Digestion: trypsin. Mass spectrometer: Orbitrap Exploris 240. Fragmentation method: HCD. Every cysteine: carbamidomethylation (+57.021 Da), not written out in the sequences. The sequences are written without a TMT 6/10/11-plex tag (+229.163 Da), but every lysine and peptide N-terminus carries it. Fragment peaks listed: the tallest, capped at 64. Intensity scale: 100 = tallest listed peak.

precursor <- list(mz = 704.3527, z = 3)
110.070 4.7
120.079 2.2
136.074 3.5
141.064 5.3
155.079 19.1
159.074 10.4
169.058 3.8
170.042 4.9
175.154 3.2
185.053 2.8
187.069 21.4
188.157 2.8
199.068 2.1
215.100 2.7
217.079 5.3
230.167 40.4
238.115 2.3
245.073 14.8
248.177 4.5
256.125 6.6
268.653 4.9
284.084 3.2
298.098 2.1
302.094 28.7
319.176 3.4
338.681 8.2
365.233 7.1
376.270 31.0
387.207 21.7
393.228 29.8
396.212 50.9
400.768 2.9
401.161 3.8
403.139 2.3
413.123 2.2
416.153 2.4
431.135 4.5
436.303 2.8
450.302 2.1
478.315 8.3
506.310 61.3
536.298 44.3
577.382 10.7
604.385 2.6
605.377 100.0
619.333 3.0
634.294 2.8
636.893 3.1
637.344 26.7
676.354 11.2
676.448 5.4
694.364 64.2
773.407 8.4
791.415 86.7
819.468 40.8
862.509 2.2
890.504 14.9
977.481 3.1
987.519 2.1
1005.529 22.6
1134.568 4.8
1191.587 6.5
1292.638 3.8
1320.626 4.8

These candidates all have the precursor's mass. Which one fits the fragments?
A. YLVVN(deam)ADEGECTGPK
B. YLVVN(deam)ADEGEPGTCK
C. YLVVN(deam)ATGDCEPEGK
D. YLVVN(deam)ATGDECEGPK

Chosen: B (YLVVN(deam)ADEGEPGTCK). Matched b and y ions: 13 for A, 18 for B, 6 for C and 7 for D.

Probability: 0.98
Ions assigned: 605.38 (b3) | 791.42 (y5) | 694.36 (y4) | 506.31 (b2) | 396.21 (y5++) | 536.30 (y2) | 819.47 (b5) | 230.17 (intact tag) | 376.27 (y1) | 393.23 (b1) | 302.09 (int. N(deam)AD) | 637.34 (y3) | 1005.53 (b7) | 387.21 (y5-H2O++) | 187.07 (int. N(deam)A) | 155.08 (int. PG) | 890.50 (b6) | 245.07 (int. DE) | 676.35 (y4-H2O) | 577.38 (a3) | 159.07 (int. GT) | 773.41 (y5-H2O) | 478.32 (a2) | 338.68 (y4-H2O++) | 365.23 (a1) | 256.13 (int. PGT) | 1191.59 (b9) | 217.08 (int. DE-CO) | 141.06 (int. GT-H2O) | 268.65 (y2++) | 1134.57 (b8) | 1320.63 (b10) | 431.14 (int. N(deam)ADE) | 401.16 (int. VN(deam)AD) | 1292.64 (a10) | 136.07 (immonium Y) | 319.18 (y3++) | 977.48 (y7) | 619.33 (y3-H2O) | 215.10 (int. VN(deam)) | 416.15 (int. PGTC) | 238.12 (int. PGT-H2O) | 862.51 (a6) | 987.52 (b7-H2O)